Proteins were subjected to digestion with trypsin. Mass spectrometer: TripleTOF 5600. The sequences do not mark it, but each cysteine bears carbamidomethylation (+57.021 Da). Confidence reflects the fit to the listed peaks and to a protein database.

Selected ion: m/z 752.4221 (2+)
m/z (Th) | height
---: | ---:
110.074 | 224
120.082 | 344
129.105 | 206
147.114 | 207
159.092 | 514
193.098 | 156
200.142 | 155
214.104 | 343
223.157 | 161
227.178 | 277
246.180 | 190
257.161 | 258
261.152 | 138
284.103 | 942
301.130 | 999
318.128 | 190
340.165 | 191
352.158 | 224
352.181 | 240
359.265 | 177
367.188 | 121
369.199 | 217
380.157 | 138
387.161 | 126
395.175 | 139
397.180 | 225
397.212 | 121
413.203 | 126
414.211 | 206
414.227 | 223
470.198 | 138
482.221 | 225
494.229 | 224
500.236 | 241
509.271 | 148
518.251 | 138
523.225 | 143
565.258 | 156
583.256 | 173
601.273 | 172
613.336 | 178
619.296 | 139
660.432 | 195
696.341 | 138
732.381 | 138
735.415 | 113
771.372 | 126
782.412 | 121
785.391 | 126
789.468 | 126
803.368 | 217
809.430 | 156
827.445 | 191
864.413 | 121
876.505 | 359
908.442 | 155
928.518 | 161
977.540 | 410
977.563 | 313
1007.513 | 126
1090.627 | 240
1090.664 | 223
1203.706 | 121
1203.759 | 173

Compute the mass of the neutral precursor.
1502.830 Da. Working: subtract the proton mass 1.00728 from the m/z, then multiply by 2.

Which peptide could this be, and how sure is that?
1. WNLLTSETSLIVK 99%

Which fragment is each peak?
301.130 = b2+, 284.103 = b2-NH3+, 159.092 = W immonium, 977.540 = y9+, 876.505 = y8+, 1090.627 = y10+, 397.180 = b3-NH3+, 147.114 = y1+, 414.211 = b3+, 660.432 = y6+, 246.180 = y2+, 318.128 = int TSE, 359.265 = y3+, 789.468 = y7+, 1203.706 = y11+